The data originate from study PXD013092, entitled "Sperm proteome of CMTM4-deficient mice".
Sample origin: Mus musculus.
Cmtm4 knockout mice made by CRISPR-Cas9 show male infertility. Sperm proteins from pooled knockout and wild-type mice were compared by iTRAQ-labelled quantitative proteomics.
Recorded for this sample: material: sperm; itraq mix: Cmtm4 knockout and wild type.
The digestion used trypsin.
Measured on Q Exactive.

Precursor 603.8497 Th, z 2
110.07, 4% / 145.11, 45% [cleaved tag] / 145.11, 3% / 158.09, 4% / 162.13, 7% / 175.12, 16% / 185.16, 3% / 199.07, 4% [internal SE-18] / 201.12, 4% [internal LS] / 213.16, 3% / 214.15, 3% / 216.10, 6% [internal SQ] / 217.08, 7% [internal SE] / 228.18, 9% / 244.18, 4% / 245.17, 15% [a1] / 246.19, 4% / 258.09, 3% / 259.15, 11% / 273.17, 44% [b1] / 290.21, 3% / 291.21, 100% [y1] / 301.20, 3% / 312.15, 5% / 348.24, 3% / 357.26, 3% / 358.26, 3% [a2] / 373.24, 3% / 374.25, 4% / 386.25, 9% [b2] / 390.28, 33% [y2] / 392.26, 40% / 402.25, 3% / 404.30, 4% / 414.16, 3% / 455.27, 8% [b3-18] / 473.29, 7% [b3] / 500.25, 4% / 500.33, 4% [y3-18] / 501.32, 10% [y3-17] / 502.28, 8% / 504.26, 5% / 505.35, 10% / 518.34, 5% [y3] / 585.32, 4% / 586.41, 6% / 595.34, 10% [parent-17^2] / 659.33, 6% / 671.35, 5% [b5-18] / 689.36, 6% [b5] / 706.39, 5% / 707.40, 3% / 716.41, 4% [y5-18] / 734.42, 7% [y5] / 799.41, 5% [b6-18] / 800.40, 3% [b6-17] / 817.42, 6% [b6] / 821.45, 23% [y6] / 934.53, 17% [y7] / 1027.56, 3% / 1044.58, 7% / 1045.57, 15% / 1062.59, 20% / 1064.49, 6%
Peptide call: [+144.1021]-QLSESQVK[+144.1021]
Confidence: very strong, 99%
Formula: C46[13C]6H91N13[15N]2O17 | Theoretical neutral mass: 1205.6859 Da | Precursor error: -0.9 ppm | Share of listed intensity explained: 61% | Bond coverage: 6 of 7 | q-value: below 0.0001 | From protein: Serine/threonine-protein phosphatase 2A catalytic subunit alpha isoform (Ppp2ca, P63330) | Taxon: Mus musculus | Neutral mass: 1205.685 Da